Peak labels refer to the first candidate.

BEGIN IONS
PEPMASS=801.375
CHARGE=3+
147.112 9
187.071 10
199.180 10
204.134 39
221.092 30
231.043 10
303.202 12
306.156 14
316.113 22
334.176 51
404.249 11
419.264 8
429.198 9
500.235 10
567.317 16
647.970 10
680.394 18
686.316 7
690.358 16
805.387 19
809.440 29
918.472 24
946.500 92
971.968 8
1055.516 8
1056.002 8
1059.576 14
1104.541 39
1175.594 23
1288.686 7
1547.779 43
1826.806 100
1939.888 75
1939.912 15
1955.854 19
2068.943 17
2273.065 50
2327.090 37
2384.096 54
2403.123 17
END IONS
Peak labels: y1 = 147.112, y2 = 204.134, b2 = 221.092, y3 = 303.202, b3 = 334.176, y4 = 404.249, y5 = 567.317, y6 = 680.394, y7 = 809.440, y8 = 946.500, y9 = 1059.576, y13 = 1547.779, y14 = 1955.854, y15 = 2068.943
Rank 1: YGIIC[Glutathione]MEDLIHEIYTVGK [0.85]
Formula: C105H164N24O34S3 | Monoisotopic mass: 2401.1004 Da | Explained intensity: 40% | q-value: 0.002 | Observed mass: 2401.103 Da

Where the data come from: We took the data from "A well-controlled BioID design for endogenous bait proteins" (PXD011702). Sample organism: Homo sapiens. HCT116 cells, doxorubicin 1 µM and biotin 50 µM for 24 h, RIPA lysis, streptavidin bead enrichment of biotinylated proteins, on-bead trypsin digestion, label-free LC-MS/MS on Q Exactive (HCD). Experimental condition: strain: HCT116; material: cells; treatment: doxorubicin and biotin; dose: doxorubicin 1 µM; biotin 50 µM; time: 24 h; medium: McCoy's 5A with dialyzed FBS; extract: streptavidin enrichment of biotinylated proteins. The digestion used trypsin. Instrument for these spectra: Q Exactive. The peak lists were processed by MaxQuant, which moves fragments of known charge to their 1+ m/z.